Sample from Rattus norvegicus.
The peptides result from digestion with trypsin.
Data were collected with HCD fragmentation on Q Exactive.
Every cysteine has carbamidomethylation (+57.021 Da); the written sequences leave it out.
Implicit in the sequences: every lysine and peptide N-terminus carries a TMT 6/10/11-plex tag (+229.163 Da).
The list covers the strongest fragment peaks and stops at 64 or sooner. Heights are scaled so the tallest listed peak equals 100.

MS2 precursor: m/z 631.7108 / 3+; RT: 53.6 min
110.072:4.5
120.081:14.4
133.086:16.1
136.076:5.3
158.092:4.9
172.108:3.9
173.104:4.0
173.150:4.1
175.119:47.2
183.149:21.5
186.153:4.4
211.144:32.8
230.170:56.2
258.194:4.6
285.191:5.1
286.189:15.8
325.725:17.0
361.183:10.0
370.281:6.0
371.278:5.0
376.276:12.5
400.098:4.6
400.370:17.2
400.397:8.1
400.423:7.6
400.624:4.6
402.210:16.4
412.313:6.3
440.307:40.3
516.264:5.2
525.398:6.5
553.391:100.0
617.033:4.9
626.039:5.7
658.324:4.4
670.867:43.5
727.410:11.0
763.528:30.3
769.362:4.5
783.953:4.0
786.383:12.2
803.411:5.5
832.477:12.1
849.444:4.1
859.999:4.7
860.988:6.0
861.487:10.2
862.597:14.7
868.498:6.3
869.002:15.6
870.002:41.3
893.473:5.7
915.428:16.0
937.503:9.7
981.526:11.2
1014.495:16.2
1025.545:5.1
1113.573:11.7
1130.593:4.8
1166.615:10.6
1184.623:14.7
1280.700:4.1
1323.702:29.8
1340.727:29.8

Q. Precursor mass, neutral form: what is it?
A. A neutral mass of 1892.111 Da follows from (m/z − 1.00728) × 3.

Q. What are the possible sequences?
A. {"PLIPIVVEQTGRGER": "very high"}

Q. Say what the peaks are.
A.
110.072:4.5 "none"
120.081:14.4 "none"
133.086:16.1 "none"
136.076:5.3 "none"
158.092:4.9 "y1-NH3"
172.108:3.9 "none"
173.104:4.0 "none"
173.150:4.1 "none"
175.119:47.2 "y1"
183.149:21.5 "internal-IP-CO"
186.153:4.4 "none"
211.144:32.8 "internal-IP"
230.170:56.2 "intact tag"
258.194:4.6 "none"
285.191:5.1 "none"
286.189:15.8 "none"
325.725:17.0 "none"
361.183:10.0 "y3"
370.281:6.0 "none"
371.278:5.0 "none"
376.276:12.5 "none"
400.098:4.6 "none"
400.370:17.2 "none"
400.397:8.1 "none"
400.423:7.6 "none"
400.624:4.6 "none"
402.210:16.4 "y7^2+"
412.313:6.3 "a2"
440.307:40.3 "b2"
516.264:5.2 "y9^2+"
525.398:6.5 "a3"
553.391:100.0 "b3"
617.033:4.9 "none"
626.039:5.7 "precursor-NH3^3+"
658.324:4.4 "y6-NH3"
670.867:43.5 "y12^2+"
727.410:11.0 "y13^2+"
763.528:30.3 "b5"
769.362:4.5 "none"
783.953:4.0 "y14^2+"
786.383:12.2 "y7-NH3"
803.411:5.5 "y7"
832.477:12.1 "none"
849.444:4.1 "none"
859.999:4.7 "b14^2+"
860.988:6.0 "none"
861.487:10.2 "none"
862.597:14.7 "b6"
868.498:6.3 "none"
869.002:15.6 "none"
870.002:41.3 "none"
893.473:5.7 "none"
915.428:16.0 "y8-NH3"
937.503:9.7 "none"
981.526:11.2 "none"
1014.495:16.2 "y9-NH3"
1025.545:5.1 "none"
1113.573:11.7 "y10-NH3"
1130.593:4.8 "y10"
1166.615:10.6 "none"
1184.623:14.7 "none"
1280.700:4.1 "none"
1323.702:29.8 "y12-NH3"
1340.727:29.8 "y12"

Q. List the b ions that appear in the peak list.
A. b2, b3, b5, b6 and b14.

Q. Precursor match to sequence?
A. With a calculated m/z of 631.7088, the error comes to +3.1 ppm.

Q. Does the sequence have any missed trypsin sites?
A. 1 missed, following R12.